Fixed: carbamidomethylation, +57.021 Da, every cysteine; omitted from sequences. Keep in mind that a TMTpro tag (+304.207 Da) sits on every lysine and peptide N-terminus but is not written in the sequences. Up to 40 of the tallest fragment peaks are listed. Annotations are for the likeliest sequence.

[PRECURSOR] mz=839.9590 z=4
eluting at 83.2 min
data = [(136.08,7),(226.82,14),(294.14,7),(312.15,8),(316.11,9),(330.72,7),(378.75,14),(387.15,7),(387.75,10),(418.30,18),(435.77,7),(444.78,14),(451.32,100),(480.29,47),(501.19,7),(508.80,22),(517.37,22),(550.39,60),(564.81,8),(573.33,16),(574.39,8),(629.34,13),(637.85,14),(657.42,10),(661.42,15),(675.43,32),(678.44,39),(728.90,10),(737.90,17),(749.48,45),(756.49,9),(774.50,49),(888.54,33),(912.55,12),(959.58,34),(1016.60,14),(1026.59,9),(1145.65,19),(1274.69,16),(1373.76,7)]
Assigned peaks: {"451.32": "y1", "550.39": "y2", "678.44": "y3", "749.48": "y4", "912.55": "y5", "1026.59": "y6", "418.30": "b1", "517.37": "b2", "574.39": "b3", "675.43": "b4", "774.50": "b5", "888.54": "b6", "959.58": "b7", "1016.60": "b8", "1145.65": "b9", "1274.69": "b10", "1373.76": "b11", "661.42": "y3-NH3", "657.42": "b4-H2O", "756.49": "b5-H2O", "316.11": "int. GEE", "387.15": "int. AGEE", "136.08": "immonium Y"}
Peptide matches:
* LVGTVNAGEEVTLLQTDANTNYAQVK (99%)
Monoisotopic mass: 3355.8120 Da; Error: -1.5 ppm; Intensity explained: 71%; Bonds covered: 17 of 25; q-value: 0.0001; Precursor neutral mass: 3355.807 Da

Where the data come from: Digestion enzyme: trypsin. Acquisition was done on Orbitrap Fusion Lumos.